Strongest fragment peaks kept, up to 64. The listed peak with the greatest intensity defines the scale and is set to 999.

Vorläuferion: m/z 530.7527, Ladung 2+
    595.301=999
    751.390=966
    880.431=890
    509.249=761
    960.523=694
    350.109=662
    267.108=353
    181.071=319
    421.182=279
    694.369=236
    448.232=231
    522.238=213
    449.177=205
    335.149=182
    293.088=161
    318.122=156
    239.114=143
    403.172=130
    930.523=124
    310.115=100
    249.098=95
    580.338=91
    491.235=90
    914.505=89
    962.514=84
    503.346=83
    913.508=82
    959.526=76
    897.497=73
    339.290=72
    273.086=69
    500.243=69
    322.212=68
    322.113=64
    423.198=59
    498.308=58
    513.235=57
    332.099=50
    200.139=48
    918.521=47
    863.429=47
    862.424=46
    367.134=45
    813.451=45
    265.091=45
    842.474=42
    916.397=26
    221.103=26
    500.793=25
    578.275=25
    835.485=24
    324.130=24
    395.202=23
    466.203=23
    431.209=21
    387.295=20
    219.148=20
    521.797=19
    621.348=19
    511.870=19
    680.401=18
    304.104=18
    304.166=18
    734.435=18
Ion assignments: 181.071 b1+, 304.166 internal GVF, 310.115 b2+, 318.122 y2-NH3+, 335.149 y2+, 367.134 b3+, 431.209 y3-NH3+, 448.232 y3+, 466.203 b4+, 522.238 p-NH3++, 578.275 y4-NH3+, 595.301 y4+, 694.369 y5+, 751.390 y6+, 862.424 y7-H2O+, 863.429 y7-H2O+ isotope, 880.431 y7+
Call: [Carbamyl]-HEGVFIC[Carbamidomethyl]R 0.99
PTMs: carbamylation on the N-terminus and carbamidomethylation on C7
Calculated monoisotopic mass: 1059.4920 Da
Precursor mass error: -1.1 ppm
Bond coverage: 6 of 7
Order not shown by the fragments: C7-R8

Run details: Sample: Homo sapiens. Protein cleavage by trypsin. These are HCD spectra.